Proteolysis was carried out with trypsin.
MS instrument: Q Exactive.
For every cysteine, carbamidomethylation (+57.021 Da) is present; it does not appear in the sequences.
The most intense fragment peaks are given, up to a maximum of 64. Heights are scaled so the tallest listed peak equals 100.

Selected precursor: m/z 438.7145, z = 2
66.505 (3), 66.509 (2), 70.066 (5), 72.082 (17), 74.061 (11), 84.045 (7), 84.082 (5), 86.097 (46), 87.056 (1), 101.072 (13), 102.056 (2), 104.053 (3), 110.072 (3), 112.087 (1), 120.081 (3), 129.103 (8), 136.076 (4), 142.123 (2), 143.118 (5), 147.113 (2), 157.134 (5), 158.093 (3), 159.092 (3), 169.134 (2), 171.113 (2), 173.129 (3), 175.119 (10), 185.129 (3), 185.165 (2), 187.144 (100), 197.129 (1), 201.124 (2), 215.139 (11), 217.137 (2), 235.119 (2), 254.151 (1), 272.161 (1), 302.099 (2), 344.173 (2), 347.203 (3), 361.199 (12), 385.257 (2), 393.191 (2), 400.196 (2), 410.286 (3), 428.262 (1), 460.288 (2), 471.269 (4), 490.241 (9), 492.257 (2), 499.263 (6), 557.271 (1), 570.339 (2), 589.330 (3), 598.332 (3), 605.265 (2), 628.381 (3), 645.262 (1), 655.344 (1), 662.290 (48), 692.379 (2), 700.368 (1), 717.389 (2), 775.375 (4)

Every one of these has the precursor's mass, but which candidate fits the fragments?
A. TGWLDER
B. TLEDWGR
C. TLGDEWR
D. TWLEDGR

Option: C; peptide: TLGDEWR.

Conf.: 99%
Annotated peaks: 175.119 (y1 +R), 361.199 (y2 +W), 490.241 (y3 +E), 605.265 (y4 +D), 662.290 (y5 +G), 775.375 (y6 +L), 215.139 (b2 +TL), 272.161 (b3 +G), 158.093 (y1-NH3), 344.173 (y2-NH3), 645.262 (y5-NH3), 197.129 (b2-H2O), 254.151 (b3-H2O), 74.061 (a1), 187.144 (a2), 143.118 (LG-CO internal), 171.113 (LG internal), 302.099 (GDE internal), 84.045 (imm(E-H2O)), 86.097 (imm(L/I)), 102.056 (imm(E)), 112.087 (imm(R-NH3)), 159.092 (imm(W))